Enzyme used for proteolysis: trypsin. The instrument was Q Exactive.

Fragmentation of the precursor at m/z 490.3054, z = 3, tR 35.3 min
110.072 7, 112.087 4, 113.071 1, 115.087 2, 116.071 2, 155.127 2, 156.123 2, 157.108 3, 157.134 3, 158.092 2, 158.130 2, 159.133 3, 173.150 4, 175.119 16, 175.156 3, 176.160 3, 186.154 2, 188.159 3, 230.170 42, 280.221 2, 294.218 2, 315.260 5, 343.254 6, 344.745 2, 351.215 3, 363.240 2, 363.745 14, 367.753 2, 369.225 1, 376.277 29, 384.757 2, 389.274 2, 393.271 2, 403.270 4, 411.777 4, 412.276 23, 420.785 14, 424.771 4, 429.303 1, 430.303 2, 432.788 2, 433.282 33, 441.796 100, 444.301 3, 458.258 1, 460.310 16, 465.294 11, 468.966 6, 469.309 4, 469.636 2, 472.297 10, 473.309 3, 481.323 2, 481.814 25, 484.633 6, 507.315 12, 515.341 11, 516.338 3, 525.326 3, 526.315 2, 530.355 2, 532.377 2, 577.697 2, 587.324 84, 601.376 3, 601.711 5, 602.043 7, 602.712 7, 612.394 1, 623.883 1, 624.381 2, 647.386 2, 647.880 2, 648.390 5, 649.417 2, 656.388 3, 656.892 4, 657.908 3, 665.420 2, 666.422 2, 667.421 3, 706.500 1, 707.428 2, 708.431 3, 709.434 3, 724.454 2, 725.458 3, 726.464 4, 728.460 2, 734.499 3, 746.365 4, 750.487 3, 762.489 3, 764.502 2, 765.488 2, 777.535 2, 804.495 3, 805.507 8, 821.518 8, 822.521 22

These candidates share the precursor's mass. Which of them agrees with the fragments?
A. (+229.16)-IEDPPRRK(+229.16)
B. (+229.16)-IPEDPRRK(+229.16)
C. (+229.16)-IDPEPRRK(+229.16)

A, i.e. (+229.16)-IEDPPRRK(+229.16).

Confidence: near certain, 99%
Ions assigned:
| m/z | ion |
|---|---|
| 112.087 | imm(R-NH3) |
| 230.170 | intact tag |
| 315.260 | a1 |
| 343.254 | b1 |
| 344.745 | y3²⁺ |
| 351.215 | int(PPR) |
| 376.277 | y1 |
| 384.757 | y4-NH3²⁺ |
| 393.271 | y4²⁺ |
| 433.282 | y5-NH3²⁺ |
| 441.796 | y5²⁺ |
| 444.301 | a2 |
| 472.297 | b2 |
| 484.633 | parent-NH3³⁺ |
| 507.315 | int(PPRR) |
| 532.377 | y2 |
| 587.324 | b3 |